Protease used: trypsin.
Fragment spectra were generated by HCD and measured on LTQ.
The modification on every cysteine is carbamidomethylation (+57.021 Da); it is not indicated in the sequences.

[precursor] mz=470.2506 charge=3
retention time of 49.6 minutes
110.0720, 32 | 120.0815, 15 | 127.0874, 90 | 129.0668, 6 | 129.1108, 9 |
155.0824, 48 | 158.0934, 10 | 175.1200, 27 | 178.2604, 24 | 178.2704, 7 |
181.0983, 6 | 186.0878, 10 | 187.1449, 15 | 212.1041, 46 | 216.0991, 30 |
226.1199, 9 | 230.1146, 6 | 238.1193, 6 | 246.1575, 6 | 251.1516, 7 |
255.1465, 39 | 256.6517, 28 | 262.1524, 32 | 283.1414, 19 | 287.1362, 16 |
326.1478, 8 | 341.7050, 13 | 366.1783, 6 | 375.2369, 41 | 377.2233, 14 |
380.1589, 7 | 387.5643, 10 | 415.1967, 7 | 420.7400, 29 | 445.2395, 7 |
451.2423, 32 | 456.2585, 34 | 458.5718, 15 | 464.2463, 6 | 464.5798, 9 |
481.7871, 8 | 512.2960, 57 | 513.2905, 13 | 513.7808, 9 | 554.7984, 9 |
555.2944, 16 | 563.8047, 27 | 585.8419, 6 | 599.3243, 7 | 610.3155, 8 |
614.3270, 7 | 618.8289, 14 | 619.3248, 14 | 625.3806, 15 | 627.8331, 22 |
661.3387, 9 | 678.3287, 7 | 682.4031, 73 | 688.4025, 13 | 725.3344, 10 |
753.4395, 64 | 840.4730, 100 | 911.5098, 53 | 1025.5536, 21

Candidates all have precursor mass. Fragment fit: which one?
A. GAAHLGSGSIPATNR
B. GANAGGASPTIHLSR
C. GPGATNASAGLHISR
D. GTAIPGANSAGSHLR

C, which is GPGATNASAGLHISR. Looking at matched b and y ions, we get 2 for A, 7 for B, 21 for C and 4 for D.

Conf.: 99%
Fragment annotation:
110.0720: immonium H
127.0874: a2
129.0668: int GA
155.0824: b2
158.0934: y1-NH3
175.1200: y1
186.0878: int NA
212.1041: b3
216.0991: int TN
226.1199: int PGA
230.1146: int GAT
251.1516: int LH
255.1465: a4
256.6517: y4^2+
262.1524: y2
283.1414: b4
287.1362: int ATN
341.7050: y6^2+
366.1783: b5-H2O
375.2369: y3
377.2233: y7^2+
420.7400: y8^2+
451.2423: y14^3+
456.2585: y9^2+
464.2463: p-H2O^3+
464.5798: p-NH3^3+
512.2960: y4
554.7984: y11-H2O^2+
555.2944: y11-NH3^2+
563.8047: y11^2+
599.3243: y12^2+
618.8289: y13-H2O^2+
619.3248: y13-NH3^2+
625.3806: y5
627.8331: y13^2+
682.4031: y6
753.4395: y7
840.4730: y8
911.5098: y9
1025.5536: y10